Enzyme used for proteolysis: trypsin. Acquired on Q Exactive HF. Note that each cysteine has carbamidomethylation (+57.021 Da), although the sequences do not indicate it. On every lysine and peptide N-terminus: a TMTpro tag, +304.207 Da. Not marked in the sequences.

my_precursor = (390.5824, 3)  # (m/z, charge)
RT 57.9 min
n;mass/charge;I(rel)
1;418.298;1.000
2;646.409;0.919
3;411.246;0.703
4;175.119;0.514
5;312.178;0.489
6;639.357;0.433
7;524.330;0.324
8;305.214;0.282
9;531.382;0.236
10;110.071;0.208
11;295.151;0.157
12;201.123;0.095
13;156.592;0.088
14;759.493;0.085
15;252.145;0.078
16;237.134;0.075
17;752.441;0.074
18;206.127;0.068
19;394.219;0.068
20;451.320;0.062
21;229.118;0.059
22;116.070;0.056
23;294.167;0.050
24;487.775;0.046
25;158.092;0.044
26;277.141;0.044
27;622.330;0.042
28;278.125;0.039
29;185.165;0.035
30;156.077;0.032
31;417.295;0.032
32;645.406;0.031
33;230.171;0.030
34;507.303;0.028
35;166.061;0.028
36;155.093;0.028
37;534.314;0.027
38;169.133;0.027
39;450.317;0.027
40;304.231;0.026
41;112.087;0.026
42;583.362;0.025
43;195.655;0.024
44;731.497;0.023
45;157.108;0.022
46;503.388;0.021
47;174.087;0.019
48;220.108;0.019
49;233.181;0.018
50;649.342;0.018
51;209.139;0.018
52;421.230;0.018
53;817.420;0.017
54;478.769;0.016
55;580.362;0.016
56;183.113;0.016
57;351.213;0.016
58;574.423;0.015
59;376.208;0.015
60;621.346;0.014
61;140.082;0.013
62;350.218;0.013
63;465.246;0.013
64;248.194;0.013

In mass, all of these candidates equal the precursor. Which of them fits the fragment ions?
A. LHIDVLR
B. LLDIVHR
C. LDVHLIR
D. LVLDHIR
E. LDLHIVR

Answer: B
The matched b and y ions number 3 for A, 12 for B, 3 for C, 3 for D and 5 for E.

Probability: 99%
Identified fragments:
b1	418.298
b3	646.409
y3	411.246
y1	175.119
y2	312.178
y5	639.357
y4	524.330
intact tag	305.214
b2	531.382
Imm-H	110.071
y2-NH3	295.151
internal LD-CO	201.123
y2²⁺	156.592
b4	759.493
internal VH	237.134
y6	752.441
y3²⁺	206.127
y3-NH3	394.219
internal LD	229.118
y2-H2O	294.167
y1-NH3	158.092
y5-NH3	622.330
y4-NH3	507.303
Imm-R-NH3	112.087
a4	731.497
y1-H2O	157.108
a2	503.388
internal VH-CO	209.139
y5-H2O	621.346
internal IVH	350.218
internal DIVH	465.246